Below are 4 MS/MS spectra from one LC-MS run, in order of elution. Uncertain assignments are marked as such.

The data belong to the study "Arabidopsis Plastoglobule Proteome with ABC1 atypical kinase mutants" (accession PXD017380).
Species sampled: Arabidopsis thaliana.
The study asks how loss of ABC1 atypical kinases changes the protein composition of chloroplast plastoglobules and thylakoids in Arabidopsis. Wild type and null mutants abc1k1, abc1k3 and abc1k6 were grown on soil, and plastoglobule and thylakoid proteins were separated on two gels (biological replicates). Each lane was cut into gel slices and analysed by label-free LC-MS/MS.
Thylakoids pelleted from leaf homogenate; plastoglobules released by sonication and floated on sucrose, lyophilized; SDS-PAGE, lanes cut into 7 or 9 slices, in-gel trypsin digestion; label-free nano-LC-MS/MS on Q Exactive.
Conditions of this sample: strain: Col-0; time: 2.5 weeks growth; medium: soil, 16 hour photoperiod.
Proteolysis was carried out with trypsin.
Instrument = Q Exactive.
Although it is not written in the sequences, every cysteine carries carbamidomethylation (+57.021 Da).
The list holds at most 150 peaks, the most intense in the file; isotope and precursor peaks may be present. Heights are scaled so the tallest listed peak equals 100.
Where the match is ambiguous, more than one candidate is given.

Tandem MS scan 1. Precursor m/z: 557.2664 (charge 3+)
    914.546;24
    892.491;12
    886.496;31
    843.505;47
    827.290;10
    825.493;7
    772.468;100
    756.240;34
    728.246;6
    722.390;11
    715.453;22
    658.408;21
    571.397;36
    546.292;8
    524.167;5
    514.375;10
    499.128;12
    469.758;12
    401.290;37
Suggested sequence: SEEEAWAAGGSGILLR and an aluminium ion in place of three protons (+23.958 Da), position not fixed by the fragments
Probability: 0.90
Neutral mass: 1668.777 Da
Labelled peaks: y3+ = 401.290; b4+ = 499.128; y4+ = 514.375; y5+ = 571.397; y7+ = 715.453; a6+ = 728.246; b6+ = 756.240; y8+ = 772.468; y9-H2O+ = 825.493; b7+ = 827.290; y9+ = 843.505; y10+ = 914.546

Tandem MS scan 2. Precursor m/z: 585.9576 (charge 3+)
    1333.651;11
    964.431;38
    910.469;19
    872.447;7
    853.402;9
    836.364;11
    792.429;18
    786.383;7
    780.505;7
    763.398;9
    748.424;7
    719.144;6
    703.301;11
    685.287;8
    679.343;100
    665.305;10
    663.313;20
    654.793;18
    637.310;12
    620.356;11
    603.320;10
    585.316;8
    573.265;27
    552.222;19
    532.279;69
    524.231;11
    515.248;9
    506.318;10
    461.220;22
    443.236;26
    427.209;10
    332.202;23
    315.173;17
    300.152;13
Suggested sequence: ADLLDINGQIFAEQGK and an aluminium ion in place of three protons (+23.958 Da), position not fixed by the fragments
Probability: 0.40
Alternative assignments: another sequence or form (confidence 0.60)
Neutral mass: 1754.851 Da
Labelled peaks: b3+ = 300.152; y5-NH3+ = 515.248; a5+ = 524.231; y5+ = 532.279; b5+ = 552.222; a6+ = 637.310; y12-H2O++ = 663.313; b6+ = 665.305; y6+ = 679.343; y7+ = 792.429; b8+ = 836.364; b9+ = 964.431

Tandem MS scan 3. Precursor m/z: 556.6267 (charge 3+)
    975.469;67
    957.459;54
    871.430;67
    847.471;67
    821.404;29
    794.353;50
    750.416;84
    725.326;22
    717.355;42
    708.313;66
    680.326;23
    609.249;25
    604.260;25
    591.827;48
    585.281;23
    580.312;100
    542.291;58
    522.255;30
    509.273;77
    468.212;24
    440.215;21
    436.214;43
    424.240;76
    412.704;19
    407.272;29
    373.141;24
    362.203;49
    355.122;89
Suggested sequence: no confident match
Neutral mass: 1666.858 Da

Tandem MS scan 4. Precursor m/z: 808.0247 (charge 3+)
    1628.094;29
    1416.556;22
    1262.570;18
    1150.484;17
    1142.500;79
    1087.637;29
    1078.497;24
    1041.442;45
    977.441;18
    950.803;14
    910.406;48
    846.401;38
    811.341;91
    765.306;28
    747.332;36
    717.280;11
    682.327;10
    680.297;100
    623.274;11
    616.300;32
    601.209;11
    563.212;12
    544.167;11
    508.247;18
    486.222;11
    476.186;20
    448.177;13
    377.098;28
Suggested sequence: unassigned
Neutral mass: 2421.052 Da